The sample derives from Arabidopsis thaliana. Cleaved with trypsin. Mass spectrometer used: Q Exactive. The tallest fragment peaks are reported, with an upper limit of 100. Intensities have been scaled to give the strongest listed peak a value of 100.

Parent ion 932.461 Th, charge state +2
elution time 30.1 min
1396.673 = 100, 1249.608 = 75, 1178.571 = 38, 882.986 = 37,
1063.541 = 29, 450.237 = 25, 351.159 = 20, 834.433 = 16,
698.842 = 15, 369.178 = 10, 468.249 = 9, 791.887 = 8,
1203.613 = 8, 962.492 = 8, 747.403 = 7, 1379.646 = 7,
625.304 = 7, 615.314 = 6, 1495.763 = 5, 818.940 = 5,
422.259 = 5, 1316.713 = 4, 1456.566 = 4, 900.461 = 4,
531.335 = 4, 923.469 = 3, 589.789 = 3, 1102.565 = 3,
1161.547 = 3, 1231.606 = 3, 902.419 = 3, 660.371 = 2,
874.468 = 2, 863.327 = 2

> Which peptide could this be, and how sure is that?
(pyro)-QAVSVFADTQSSEIKDR [secure]

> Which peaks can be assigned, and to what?
369.178 is b4+, 450.237 is b5-H2O+, 468.249 is b5+, 531.335 is y4+, 589.789 is y10++, 615.314 is b6+, 625.304 is y11++, 660.371 is y5+, 698.842 is y12++, 747.403 is y6+, 791.887 is y14++, 834.433 is y7+, 902.419 is b9+, 962.492 is y8+, 1063.541 is y9+, 1161.547 is y10-NH3+, 1178.571 is y10+, 1231.606 is y11-H2O+, 1249.608 is y11+, 1379.646 is y12-NH3+, 1396.673 is y12+, 1495.763 is y13+

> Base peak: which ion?
m/z 1396.673 = y12+; the last 12 residues (FADTQSSEIKDR), charge 1+.